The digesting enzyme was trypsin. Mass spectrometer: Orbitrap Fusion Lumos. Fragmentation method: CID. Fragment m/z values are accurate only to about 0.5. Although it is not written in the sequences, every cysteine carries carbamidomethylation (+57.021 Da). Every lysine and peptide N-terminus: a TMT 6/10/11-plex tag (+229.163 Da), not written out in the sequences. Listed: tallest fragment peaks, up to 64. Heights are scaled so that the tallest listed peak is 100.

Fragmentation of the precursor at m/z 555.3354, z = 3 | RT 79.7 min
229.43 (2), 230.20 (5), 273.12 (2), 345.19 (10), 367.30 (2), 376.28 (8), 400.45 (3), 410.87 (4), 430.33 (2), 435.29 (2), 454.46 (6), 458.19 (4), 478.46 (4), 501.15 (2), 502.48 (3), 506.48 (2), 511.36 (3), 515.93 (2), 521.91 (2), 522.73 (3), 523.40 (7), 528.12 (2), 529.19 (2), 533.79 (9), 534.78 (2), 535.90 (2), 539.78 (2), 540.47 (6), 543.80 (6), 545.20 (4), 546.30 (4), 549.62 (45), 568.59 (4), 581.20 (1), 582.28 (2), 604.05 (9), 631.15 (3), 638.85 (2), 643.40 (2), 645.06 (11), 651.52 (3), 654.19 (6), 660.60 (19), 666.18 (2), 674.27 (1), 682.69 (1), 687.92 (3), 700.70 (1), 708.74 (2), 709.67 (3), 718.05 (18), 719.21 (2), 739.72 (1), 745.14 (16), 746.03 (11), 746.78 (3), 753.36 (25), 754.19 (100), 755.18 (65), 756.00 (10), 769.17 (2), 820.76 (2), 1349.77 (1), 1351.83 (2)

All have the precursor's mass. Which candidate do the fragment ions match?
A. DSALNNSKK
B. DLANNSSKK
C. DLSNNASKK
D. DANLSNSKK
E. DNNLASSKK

Answer: B
Number of matched b and y ions: 8 for A, 14 for B, 10 for C, 9 for D and 9 for E.

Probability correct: 99%
Interpreted peaks: {"y1": 376.28, "y2++": 367.30, "y3++": 410.87, "y4++": 454.46, "y6++": 568.59, "y7++": 604.05, "y8++": 660.60, "b1": 345.19, "b2": 458.19, "b4": 643.40, "b8++": 645.06, "y5-H2O++": 502.48, "y8-H2O++": 651.52, "precursor-H2O+++": 549.62}